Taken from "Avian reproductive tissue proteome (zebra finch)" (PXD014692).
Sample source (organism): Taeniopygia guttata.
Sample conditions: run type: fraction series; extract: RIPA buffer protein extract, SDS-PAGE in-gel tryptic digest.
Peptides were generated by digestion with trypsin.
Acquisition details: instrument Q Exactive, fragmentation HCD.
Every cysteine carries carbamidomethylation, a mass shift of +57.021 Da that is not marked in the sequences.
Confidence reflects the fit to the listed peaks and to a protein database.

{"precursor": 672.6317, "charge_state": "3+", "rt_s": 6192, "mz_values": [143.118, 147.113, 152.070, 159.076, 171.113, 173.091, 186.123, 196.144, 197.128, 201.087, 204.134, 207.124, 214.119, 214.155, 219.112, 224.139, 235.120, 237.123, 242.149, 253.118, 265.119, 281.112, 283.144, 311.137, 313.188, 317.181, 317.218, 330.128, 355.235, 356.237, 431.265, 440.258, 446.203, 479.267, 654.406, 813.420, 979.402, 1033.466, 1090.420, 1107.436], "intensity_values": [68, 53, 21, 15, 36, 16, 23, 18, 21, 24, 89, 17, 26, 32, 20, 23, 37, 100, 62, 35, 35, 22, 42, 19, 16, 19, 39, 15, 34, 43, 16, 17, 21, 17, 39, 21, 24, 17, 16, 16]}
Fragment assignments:
y1 147.113
y8 979.402
y9 1107.436
b2 171.113
y9-NH3 1090.420
a2 143.118
Candidate: AVYFAEEVQCEGN(+0.98)SFHK
Reliability: uncertain
Could also be: none found